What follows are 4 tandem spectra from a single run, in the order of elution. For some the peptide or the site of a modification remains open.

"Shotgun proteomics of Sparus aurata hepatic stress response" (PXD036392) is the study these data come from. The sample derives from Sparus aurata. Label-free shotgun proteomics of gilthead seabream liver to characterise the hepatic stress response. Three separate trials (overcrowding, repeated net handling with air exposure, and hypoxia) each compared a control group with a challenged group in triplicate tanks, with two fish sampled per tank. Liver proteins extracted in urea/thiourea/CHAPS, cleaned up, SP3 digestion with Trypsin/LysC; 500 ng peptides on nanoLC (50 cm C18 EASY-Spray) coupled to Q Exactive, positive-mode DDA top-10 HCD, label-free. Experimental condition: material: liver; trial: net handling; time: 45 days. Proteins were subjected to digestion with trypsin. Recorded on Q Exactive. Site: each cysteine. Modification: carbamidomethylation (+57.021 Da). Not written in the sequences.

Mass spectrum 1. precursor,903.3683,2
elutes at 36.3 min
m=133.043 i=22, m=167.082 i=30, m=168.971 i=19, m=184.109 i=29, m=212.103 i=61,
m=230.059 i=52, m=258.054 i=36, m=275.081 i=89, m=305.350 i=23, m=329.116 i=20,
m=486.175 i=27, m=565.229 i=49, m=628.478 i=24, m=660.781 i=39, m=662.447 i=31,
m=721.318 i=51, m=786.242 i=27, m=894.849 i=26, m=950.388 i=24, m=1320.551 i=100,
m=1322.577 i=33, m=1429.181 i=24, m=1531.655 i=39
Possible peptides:
  CNPNPCLNN[Deamidated]GVCEEK [85%]
Formula: C70H112N22O28S3
Stretches of unproven order: C1-N2, P3-N4, P5-L7, N8-N9, G10-V11, C12-K15
Fragment matches: 565.23 -> y4, 721.32 -> y6, 950.39 -> y8, 1320.55 -> y11, 660.78 -> y11²⁺, 1531.66 -> y13, 275.08 -> b2, 486.18 -> b4, 258.05 -> b2-NH3, 133.04 -> a1, 894.85 -> prec-NH3²⁺, 184.11 -> internal-NP-CO, 212.10 -> internal-NP

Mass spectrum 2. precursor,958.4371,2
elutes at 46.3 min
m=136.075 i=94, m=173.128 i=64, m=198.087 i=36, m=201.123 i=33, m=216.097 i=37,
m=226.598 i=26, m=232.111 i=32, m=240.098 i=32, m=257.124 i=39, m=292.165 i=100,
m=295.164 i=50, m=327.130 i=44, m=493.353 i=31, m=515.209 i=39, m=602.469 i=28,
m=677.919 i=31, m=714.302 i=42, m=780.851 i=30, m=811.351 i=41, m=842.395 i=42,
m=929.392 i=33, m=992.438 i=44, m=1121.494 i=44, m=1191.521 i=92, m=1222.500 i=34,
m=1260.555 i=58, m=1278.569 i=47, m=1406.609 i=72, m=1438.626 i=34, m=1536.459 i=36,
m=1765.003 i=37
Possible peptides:
  GEYKPSGSADQASQQSLY [90%]
Formula: C81H122N22O32
Stretches of unproven order: G1-K4, P5-D10, Q11-A12, Q15-S16, L17-Y18
Fragment matches: 295.16 -> y2, 1438.63 -> y14, 992.44 -> b10, 1191.52 -> b12, 1278.57 -> b13, 1406.61 -> b14, 811.35 -> b16²⁺, 1260.56 -> b13-H2O, 198.09 -> internal-GSA-H2O, 216.10 -> internal-GSA, 515.21 -> internal-PSGSAD, 136.08 -> imm Y

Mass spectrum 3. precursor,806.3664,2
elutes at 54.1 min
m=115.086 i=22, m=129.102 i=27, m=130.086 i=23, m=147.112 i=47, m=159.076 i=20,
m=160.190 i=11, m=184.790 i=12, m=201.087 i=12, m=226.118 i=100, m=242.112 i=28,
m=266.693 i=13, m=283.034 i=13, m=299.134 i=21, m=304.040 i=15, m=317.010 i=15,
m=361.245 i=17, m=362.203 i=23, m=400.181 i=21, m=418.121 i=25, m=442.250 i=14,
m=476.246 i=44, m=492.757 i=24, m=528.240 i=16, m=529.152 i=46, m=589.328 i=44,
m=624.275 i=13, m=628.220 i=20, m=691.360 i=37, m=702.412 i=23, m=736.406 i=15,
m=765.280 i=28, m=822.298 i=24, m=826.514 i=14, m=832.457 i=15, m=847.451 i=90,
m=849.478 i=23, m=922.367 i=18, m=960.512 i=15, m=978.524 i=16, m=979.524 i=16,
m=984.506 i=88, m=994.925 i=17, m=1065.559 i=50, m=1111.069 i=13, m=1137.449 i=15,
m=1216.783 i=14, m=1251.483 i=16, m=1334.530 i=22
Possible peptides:
  CCPQ[Ammonia-loss]VHGVTNDTIK [75%]
Fragment matches: 147.11 -> y1, 361.25 -> y3, 691.36 -> y6, 847.45 -> y8, 984.51 -> y9, 492.76 -> y9²⁺, 418.12 -> b3, 529.15 -> b4, 628.22 -> b5, 765.28 -> b6, 822.30 -> b7, 1251.48 -> b11, 129.10 -> y1-H2O, 130.09 -> y1-NH3, 1065.56 -> y10-H2O, 1334.53 -> b12-H2O

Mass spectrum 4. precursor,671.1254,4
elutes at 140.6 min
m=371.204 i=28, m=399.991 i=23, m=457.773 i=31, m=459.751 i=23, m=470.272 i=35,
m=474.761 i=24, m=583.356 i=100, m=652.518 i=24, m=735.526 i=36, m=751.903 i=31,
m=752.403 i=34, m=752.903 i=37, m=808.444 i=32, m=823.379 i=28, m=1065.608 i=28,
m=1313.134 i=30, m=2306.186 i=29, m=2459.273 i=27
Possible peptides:
  RVDVLPLGSGAIAGTPFDIDRELLR with an M+1 precursor [90%]
Formula: C119H198N34O36
Stretches of unproven order: R1-D3, P6-A11, A13-D18, I19-R25
Fragment matches: 457.77 -> y7²⁺, 751.90 -> y13²⁺, 808.44 -> y14²⁺, 371.20 -> b3, 470.27 -> b4, 583.36 -> b5, 1065.61 -> b11, 752.40 -> y13²⁺ iso1, 752.90 -> y13²⁺ iso2